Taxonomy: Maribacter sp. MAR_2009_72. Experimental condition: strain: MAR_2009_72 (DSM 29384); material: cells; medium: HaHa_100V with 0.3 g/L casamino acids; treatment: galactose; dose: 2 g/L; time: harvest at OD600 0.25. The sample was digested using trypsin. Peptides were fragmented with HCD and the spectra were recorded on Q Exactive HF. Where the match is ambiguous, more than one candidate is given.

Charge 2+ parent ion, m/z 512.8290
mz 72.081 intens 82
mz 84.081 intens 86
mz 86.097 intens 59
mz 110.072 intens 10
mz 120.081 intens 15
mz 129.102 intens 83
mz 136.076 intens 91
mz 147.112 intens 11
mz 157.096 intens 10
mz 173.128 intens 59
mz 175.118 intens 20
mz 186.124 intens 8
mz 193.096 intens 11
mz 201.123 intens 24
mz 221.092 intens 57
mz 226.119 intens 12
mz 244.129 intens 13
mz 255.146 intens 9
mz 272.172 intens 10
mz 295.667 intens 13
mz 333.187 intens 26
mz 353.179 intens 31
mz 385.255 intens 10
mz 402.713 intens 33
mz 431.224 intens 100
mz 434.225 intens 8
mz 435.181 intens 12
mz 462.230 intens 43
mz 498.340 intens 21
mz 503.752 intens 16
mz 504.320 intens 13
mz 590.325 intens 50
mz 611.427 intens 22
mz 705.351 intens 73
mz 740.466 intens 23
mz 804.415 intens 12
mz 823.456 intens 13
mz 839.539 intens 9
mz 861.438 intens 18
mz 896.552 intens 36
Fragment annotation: y1+ (175.118), y2+ (272.172), y3+ (385.255), y4+ (498.340), y5+ (611.427), y6+ (740.466), y7+ (839.539), y8+ (896.552), b2+ (186.124), y2-NH3+ (255.146), p-NH3++ (504.320), imm(V) (72.081), imm(K-NH3) (84.081), imm(L/I) (86.097)
Best match: KGVEIILPR
Confidence in the match: 0.99
Modifications: none | Calculated monoisotopic mass: 1023.6441 Da | Explained intensity: 32% | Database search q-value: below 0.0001 | Observed mass: 1023.643 Da